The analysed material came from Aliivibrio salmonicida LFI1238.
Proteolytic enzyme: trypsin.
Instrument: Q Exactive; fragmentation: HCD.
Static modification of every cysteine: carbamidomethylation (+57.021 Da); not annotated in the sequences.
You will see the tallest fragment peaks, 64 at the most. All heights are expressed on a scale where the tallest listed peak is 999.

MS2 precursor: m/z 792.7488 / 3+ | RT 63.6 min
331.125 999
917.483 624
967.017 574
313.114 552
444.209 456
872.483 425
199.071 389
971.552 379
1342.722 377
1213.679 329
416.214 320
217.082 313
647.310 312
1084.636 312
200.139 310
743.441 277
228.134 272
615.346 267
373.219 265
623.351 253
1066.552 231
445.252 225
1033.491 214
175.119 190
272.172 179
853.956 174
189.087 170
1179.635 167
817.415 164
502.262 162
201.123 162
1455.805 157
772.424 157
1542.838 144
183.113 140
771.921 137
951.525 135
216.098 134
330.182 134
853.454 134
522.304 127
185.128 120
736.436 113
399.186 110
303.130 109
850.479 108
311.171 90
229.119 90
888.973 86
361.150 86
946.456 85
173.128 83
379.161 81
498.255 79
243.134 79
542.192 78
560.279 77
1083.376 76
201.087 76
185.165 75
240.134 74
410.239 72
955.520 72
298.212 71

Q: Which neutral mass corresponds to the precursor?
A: 2375.225 Da = 3 × (m/z − 1.00728).

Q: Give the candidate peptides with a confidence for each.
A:
#1 DTNIVGAYSLEELVEKLETPR [99%]

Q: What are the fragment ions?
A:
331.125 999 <b3>
917.483 624 <y16++>
967.017 574 <y17++>
313.114 552 <b3-H2O>
444.209 456 <b4>
872.483 425 <y7>
199.071 389 <b2-H2O>
971.552 379 <y8>
1342.722 377 <y11>
1213.679 329 <y10>
416.214 320 <a4>
217.082 313 <b2>
647.310 312 <?>
1084.636 312 <y9>
200.139 310 <internal-NI-CO>
743.441 277 <y6>
228.134 272 <internal-NI>
615.346 267 <y5>
373.219 265 <y3>
623.351 253 <?>
1066.552 231 <?>
445.252 225 <?>
1033.491 214 <?>
175.119 190 <y1>
272.172 179 <y2>
853.956 174 <y14++ iso1>
189.087 170 <a2>
1179.635 167 <?>
817.415 164 <?>
502.262 162 <y4>
201.123 162 <?>
1455.805 157 <y12>
772.424 157 <y13++ iso1>
1542.838 144 <y13>
183.113 140 <?>
771.921 137 <y13++>
951.525 135 <?>
216.098 134 <internal-TN>
330.182 134 <?>
853.454 134 <y14++>
522.304 127 <?>
185.128 120 <?>
736.436 113 <?>
399.186 110 <?>
303.130 109 <a3>
850.479 108 <?>
311.171 90 <?>
229.119 90 <internal-VE>
888.973 86 <y15++>
361.150 86 <?>
946.456 85 <?>
173.128 83 <?>
379.161 81 <internal-GAYS>
498.255 79 <?>
243.134 79 <internal-LE>
542.192 78 <?>
560.279 77 <?>
1083.376 76 <?>
201.087 76 <?>
185.165 75 <?>
240.134 74 <?>
410.239 72 <?>
955.520 72 <?>
298.212 71 <?>
Likely also present: VTFLGAGSAGCGIAEAIIAQM[Oxidation]VSEGISDAQAR, charge 4, m/z 792.40; its peaks: 201.123 is b2, 445.252 is y4, 560.279 is y5, 647.310 is y6, 817.415 is y8, 946.456 is y9, 1033.491 is y10